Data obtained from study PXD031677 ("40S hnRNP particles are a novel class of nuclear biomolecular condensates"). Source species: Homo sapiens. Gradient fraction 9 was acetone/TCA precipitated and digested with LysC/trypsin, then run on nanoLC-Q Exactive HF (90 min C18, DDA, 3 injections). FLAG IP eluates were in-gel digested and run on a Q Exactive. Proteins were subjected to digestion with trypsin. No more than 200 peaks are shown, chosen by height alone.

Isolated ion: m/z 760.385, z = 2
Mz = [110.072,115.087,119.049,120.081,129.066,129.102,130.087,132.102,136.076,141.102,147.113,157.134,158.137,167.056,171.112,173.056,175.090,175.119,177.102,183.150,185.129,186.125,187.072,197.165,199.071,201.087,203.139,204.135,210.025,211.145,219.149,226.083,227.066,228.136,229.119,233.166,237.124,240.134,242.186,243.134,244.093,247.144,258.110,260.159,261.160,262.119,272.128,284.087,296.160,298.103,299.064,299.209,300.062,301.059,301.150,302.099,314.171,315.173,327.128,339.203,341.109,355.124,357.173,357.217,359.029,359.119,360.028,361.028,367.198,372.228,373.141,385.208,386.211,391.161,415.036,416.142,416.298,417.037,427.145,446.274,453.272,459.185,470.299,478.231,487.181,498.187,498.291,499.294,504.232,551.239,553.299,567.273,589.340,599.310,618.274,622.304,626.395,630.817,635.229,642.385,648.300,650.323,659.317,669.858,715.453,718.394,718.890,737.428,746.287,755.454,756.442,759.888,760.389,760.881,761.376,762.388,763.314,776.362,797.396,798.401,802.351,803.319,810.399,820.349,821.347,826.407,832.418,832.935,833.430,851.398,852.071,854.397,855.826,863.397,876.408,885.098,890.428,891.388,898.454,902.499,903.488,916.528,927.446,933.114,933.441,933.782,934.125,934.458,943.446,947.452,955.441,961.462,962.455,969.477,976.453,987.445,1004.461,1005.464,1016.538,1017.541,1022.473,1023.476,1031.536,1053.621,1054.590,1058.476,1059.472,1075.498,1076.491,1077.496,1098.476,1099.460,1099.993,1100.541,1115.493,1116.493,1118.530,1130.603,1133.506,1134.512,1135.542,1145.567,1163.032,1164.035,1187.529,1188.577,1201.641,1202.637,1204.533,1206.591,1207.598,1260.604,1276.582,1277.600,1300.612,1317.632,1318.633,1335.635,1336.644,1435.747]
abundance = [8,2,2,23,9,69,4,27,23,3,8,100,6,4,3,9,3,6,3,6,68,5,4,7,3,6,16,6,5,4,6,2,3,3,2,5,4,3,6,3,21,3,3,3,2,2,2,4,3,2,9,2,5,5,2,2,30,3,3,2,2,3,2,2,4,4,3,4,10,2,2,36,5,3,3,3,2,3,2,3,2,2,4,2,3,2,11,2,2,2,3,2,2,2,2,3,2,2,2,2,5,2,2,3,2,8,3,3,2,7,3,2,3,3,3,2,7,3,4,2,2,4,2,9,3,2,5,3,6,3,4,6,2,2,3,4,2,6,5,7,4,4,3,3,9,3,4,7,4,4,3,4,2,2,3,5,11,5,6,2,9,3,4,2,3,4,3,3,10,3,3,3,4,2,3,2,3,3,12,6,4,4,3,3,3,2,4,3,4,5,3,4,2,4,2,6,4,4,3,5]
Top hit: AIEALKEFNEDGAL (confidence 99%)
Matched intensity: 47%; Bond coverage: 11 of 13; Protein: Heterogeneous nuclear ribonucleoprotein Q (SYNCRIP, O60506); Neutral mass: 1518.755 Da; Stretches of unproven order: A1-I2, E7-F8
Fragment assignments:
  120.081 immonium F
  129.066 int GA
  132.102 y1
  157.134 a2
  158.137 a2 13C
  173.056 int DG
  185.129 b2
  201.087 int EA
  203.139 y2
  226.083 int NE-H2O
  242.186 int LK
  243.134 int IE
  244.093 int NE
  260.159 y3
  262.119 int FN
  284.087 int EDG-H2O
  296.160 b3-H2O
  302.099 int EDG
  314.171 b3
  315.173 b3 13C
  341.109 int NED-H2O
  357.173 y4-H2O
  359.119 int NED
  367.198 b4-H2O
  385.208 b4
  386.211 b4 13C
  391.161 int EFN
  416.142 int NEDG
  470.299 a5
  498.291 b5
  499.294 b5 13C
  504.232 y5
  618.274 y6
  622.304 b11-NH3(2+)
  626.395 b6
  630.817 b11(2+)
  650.323 b12-H2O(2+)
  659.317 b12(2+)
  737.428 b7-H2O
  902.499 b8
  1004.461 y9-H2O
  1005.464 y9-H2O 13C
  1016.538 b9
  1017.541 b9 13C
  1022.473 y9
  1023.476 y9 13C
  1118.530 y10-NH3
  1135.542 y10
  1145.567 b10
  1188.577 y11-H2O
  1206.591 y11
  1207.598 y11 13C
  1260.604 b11
  1300.612 b12-NH3
  1317.632 b12
  1318.633 b12 13C
  1335.635 y12
  1336.644 y12 13C